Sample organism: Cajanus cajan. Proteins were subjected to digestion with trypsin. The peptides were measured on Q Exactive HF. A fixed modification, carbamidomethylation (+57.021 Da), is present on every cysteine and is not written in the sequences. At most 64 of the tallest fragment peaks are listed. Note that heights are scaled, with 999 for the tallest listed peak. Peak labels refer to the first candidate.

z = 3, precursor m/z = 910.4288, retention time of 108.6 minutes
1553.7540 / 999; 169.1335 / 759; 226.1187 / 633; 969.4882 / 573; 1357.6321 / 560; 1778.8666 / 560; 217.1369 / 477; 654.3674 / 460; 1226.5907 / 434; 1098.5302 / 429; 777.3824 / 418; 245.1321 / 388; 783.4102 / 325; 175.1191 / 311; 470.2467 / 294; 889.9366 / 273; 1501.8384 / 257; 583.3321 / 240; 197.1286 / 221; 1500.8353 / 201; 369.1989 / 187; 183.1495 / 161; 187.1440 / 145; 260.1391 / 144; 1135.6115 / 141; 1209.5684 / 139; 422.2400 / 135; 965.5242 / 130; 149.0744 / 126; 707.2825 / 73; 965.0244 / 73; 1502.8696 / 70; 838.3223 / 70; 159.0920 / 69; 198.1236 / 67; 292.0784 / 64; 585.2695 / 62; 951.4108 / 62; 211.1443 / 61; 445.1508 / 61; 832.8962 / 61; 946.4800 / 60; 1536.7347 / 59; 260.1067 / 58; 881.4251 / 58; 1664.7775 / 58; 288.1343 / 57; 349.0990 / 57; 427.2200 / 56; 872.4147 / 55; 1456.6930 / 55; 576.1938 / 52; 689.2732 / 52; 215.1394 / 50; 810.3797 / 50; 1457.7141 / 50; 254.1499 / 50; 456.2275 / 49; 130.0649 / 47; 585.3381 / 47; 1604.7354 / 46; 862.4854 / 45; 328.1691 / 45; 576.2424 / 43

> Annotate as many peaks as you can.
y13	1553.7540
internal PV-CO	169.1335
internal PQ	226.1187
y8	969.4882
y11	1357.6321
y15	1778.8666
a2	217.1369
y6	654.3674
y10	1226.5907
y9	1098.5302
y13^2	777.3824
b2	245.1321
y7	783.4102
y1	175.1191
y4	470.2467
y15^2	889.9366
y5	583.3321
internal PV	197.1286
y3	369.1989
internal LP-CO	183.1495
internal IT-CO	187.1440
y10-NH3	1209.5684
internal PQPV	422.2400
b8	838.3223
Imm-W	159.0920
internal PQ-CO	198.1236
internal MC	292.0784
internal PVMQE	585.2695
b9	951.4108
internal LP	211.1443
y14-NH3^2	832.8962
y16^2	946.4800
y13-NH3	1536.7347
internal MQ	260.1067
y15-NH3^2	881.4251
y14-NH3	1664.7775
internal MCG	349.0990
y12	1456.6930
internal IT	215.1394
internal QPVM	456.2275
internal PVM	328.1691

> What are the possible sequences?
{"LMMCGSSALPQPVMQEWEAITGHR": "99%"}

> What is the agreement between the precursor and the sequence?
+1.9 ppm, based on a calculated m/z of 910.4271.

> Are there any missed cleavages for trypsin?
Zero.

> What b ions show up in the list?
b2, b8 and b9.